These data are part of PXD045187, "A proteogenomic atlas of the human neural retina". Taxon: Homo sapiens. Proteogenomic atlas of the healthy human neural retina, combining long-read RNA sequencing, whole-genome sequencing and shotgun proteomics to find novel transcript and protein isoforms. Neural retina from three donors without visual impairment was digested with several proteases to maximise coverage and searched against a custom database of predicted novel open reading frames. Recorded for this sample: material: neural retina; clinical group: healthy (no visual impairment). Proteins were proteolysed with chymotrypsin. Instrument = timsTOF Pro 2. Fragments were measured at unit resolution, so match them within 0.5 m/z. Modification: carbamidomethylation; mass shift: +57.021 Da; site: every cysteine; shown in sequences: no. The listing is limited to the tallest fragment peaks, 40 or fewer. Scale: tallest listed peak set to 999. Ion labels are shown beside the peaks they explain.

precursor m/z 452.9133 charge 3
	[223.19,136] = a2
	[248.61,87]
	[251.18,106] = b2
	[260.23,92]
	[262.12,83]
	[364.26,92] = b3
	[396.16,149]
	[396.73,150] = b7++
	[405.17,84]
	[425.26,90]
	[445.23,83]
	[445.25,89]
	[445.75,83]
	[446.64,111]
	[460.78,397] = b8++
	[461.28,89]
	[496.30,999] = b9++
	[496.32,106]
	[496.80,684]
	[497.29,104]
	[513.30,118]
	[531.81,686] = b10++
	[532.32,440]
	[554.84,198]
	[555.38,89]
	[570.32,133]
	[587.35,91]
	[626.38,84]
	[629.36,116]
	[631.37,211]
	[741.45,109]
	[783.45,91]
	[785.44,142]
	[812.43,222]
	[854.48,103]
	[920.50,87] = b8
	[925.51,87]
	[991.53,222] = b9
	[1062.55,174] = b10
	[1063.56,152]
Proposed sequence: HLIAREAEAAIY (0.99)
Molecular formula: C61H97N17O18 | Theoretical neutral mass: 1355.7197 Da | Error: -1.2 ppm | Organism: Homo sapiens